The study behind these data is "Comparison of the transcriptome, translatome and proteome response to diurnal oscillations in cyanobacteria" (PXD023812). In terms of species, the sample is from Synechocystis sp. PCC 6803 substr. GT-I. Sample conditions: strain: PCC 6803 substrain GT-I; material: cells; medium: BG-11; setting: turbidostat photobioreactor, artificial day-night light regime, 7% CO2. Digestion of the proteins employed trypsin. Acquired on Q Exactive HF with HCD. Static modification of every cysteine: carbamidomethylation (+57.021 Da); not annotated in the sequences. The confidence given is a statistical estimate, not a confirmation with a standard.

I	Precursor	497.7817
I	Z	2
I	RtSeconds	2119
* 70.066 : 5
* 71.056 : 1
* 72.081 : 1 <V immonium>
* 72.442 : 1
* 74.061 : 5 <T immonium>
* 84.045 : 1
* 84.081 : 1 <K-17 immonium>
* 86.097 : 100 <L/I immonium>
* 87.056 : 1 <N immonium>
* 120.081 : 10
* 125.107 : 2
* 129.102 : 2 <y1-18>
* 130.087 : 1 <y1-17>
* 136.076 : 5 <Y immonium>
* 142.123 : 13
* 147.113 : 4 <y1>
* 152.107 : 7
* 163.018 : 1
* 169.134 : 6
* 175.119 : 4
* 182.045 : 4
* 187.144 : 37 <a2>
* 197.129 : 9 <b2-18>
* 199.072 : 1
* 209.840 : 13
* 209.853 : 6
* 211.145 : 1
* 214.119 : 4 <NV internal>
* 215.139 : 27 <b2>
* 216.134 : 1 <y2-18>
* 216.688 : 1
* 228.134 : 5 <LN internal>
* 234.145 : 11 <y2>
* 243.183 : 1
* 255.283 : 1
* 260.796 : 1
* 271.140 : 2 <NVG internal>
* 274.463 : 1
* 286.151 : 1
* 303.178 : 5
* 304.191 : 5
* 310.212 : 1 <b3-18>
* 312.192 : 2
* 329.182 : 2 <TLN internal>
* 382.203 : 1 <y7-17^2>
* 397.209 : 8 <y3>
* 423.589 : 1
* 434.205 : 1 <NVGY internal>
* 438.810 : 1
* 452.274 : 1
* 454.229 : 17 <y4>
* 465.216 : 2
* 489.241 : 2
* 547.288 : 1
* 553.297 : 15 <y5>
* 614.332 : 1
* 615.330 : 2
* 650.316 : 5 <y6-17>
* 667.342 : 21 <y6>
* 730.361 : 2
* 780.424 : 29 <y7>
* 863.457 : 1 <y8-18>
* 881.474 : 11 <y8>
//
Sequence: LTLNVGYSK (confidence 0.99)
Elemental formula: C45H75N11O14; Calculated mass: 993.5495 Da; Precursor mass error: -0.7 ppm; Share of listed intensity explained: 75%; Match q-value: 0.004; Protein: Large ribosomal subunit protein uL6 (rplF, P73306); Residues: 103-111; Organism: Synechocystis sp.; Observed mass: 993.549 Da; Residues the ladder does not order: none